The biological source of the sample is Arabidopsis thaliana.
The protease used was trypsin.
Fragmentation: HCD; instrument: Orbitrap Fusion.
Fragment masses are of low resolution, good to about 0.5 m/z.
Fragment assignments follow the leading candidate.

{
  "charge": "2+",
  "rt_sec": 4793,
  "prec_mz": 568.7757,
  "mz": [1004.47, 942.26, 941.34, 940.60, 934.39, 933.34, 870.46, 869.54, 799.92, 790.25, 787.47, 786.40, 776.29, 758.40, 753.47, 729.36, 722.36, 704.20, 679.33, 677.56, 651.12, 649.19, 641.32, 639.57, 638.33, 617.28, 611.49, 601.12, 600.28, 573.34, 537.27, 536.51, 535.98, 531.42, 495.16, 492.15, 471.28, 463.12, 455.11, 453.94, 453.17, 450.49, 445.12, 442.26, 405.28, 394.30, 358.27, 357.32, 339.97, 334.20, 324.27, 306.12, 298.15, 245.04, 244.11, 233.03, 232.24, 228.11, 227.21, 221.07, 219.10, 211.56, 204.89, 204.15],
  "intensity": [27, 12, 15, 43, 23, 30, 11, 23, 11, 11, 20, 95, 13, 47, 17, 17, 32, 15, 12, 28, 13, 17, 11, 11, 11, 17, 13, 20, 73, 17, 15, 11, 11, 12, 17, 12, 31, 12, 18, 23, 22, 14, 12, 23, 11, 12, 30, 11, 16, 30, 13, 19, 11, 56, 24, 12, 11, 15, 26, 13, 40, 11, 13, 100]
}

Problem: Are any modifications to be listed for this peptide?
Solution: Yes, it carries oxidation on M1.

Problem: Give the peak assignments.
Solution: y2 +AN 204.15, y4 +WF 537.27, b2 +M[+15.9949]P 245.04, b3 +L 358.27, b4 +L 471.28, b5 +E 600.28, b6 +W 786.40, b8 +FA 1004.47, b4-H2O 453.17, b5 13C 601.12, b6 13C 787.47

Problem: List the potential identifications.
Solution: M[+15.9949]PLLEWFAN
Confidence in the match: high, 99%

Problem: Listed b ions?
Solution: b2, b3, b4, b5, b6 and b8.

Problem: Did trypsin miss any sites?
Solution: None were missed.